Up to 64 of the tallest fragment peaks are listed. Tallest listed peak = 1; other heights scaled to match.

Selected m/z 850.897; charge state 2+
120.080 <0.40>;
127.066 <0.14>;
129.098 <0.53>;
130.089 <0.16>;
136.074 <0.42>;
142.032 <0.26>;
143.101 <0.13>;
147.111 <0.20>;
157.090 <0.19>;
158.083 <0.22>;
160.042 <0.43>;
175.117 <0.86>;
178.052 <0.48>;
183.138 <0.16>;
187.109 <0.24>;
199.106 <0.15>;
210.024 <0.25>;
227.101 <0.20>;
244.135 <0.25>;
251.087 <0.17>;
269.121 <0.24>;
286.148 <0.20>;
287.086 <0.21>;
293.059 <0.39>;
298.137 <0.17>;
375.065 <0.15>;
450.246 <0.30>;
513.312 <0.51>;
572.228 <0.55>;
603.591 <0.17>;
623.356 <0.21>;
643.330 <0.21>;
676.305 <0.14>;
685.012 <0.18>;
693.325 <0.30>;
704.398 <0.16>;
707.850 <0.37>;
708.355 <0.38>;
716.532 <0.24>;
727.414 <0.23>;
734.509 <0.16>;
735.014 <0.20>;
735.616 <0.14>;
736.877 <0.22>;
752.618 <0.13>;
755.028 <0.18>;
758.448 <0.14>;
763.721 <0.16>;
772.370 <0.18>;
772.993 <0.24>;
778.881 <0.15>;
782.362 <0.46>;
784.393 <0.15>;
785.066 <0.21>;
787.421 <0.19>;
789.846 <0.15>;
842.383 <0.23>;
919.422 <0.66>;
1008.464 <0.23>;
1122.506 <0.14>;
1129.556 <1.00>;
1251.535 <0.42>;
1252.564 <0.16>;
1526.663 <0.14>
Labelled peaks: 175.117 y1+ | 450.246 y3+ | 693.325 y5+ | 919.422 y7+ | 1129.556 y9+ | 643.330 y10++ | 707.850 y11++ | 772.370 y12++ | 287.086 b2+ | 572.228 b4+ | 782.362 b6+ | 1008.464 b8+ | 1122.506 b9+ | 1251.535 b10+ | 1526.663 b12+ | 286.148 y2-NH3+ | 676.305 y5-NH3+ | 842.383 precursor-NH3++ | 199.106 int. PE-CO | 227.101 int. PE | 120.080 immonium F | 708.355 y11++ M+1
Likeliest peptide: [Formyl]-EEERPLPENEFQR (0.75); anything else (0.25)

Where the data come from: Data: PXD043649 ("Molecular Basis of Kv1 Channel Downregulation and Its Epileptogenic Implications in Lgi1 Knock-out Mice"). The biological material was derived from Mus musculus. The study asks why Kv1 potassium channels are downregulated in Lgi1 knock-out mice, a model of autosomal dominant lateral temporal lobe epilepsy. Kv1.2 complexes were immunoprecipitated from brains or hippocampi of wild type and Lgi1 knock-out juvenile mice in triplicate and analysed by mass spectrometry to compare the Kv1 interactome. The enzyme used for digestion was trypsin. The experiment used Q Exactive as its mass spectrometer.